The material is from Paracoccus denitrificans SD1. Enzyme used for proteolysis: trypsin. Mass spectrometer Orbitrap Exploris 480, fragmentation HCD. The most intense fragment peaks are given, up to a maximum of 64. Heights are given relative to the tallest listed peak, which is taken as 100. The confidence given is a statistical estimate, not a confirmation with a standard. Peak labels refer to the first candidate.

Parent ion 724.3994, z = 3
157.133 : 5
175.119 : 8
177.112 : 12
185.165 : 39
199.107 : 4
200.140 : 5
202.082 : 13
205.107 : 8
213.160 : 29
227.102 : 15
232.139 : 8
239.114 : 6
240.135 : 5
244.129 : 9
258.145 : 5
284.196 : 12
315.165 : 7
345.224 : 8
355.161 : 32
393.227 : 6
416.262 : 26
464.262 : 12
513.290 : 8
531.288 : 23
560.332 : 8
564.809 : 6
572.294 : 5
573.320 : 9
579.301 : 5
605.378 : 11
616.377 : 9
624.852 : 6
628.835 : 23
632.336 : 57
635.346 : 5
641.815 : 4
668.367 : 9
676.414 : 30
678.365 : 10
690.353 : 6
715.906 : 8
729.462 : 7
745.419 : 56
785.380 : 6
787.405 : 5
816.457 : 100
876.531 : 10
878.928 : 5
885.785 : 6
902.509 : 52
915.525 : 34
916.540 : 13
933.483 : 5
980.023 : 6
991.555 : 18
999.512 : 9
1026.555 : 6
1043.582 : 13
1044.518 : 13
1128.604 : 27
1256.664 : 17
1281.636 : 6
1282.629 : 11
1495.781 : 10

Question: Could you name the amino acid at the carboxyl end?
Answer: Arginine, symbol R.

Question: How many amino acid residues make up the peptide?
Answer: 21 residues in total.

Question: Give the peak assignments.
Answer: 816.457 (y8) | 632.336 (y6) | 745.419 (y7) | 902.509 (b9) | 185.165 (a2) | 915.525 (y9) | 355.161 (PEQ internal) | 676.414 (b7) | 213.160 (b2) | 1128.604 (b11) | 416.262 (y4) | 628.835 (b12++) | 531.288 (y5) | 1256.664 (b12) | 227.102 (PE internal) | 1043.582 (y10) | 284.196 (b3) | 605.378 (b6) | 678.365 (b13++) | 1495.781 (y14) | 345.224 (y3) | 513.290 (y10-H2O++) | 232.139 (y2) | 175.119 (y1) | 980.023 (y19++) | 564.809 (b11++) | 393.227 (ALAH internal) | 1026.555 (y10-NH3) | 635.346 (y12++) | 199.107 (PE-CO internal)

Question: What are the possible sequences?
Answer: VLALAHAPEPEQVALTDALGR
Estimated probability: 99%

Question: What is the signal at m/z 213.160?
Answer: For m/z 213.160, the assignment is b2: the first 2 residues (VL), charge 1+.

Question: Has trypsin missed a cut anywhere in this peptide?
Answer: No.

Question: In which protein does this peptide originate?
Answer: Molybdopterin molybdenumtransferase (Pden_2141, A1B3Y9), residues 11 to 31.

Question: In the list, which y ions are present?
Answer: y1, y2, y3, y4, y5, y6, y7, y8, y9, y10, y12, y14 and y19.